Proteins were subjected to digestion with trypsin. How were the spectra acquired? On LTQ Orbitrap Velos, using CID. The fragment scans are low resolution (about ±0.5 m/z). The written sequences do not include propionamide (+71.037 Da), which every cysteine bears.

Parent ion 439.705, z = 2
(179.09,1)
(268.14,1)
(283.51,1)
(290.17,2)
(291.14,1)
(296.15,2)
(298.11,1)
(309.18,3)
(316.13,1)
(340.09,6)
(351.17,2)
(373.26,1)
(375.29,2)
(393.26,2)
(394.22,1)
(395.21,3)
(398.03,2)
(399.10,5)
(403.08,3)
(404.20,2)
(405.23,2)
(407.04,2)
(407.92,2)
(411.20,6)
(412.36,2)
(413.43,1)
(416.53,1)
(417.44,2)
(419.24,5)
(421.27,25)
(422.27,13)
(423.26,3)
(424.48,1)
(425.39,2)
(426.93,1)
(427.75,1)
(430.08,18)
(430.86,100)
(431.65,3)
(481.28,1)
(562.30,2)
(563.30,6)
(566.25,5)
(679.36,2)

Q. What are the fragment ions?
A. 290.17 y2, 419.24 y3, 566.25 y4, 296.15 b3-17, 430.86 precursor-18^2

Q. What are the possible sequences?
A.
1. QAIM(ox)EDR (confidence 99%)